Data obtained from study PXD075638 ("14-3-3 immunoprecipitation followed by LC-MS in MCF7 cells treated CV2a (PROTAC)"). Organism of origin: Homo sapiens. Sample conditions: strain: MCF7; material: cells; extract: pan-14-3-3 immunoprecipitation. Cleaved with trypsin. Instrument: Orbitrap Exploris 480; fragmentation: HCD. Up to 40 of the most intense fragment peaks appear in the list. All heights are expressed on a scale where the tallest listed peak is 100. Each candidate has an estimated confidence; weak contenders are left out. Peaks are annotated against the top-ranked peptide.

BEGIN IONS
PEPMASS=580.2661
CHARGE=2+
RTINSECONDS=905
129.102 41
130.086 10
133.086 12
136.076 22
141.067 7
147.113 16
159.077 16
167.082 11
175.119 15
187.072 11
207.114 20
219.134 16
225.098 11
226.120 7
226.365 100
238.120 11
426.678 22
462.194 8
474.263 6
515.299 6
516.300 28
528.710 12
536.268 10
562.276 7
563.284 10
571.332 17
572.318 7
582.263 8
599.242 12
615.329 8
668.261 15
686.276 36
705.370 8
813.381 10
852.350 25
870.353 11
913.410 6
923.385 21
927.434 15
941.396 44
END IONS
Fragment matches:
- 219.134: y_2
- 225.098: b_2
- 599.242: b_6
- 686.276: b_7
- 870.353: b_9
- 941.396: b_10
- 668.261: b_7-H2O
- 852.350: b_9-H2O
- 426.678: b_9-H2O(2+)
- 923.385: b_10-H2O
- 462.194: b_10-H2O(2+)
Candidates:
- SHSESASPSALS, probability 90%
Modifications: none | Theoretical neutral mass: 1158.5153 Da | Precursor mass error: +2.0 ppm | Explained intensity: 33% | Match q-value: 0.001 | Source protein: RAF proto-oncogene serine/threonine-protein kinase (RAF1, P04049) | Location: 283-294 | Protein's organism: Homo sapiens | Cleavage: one end was not made by the enzyme | Order taken from the database: S1-H2, S3-A6, P8-S9, L11-S12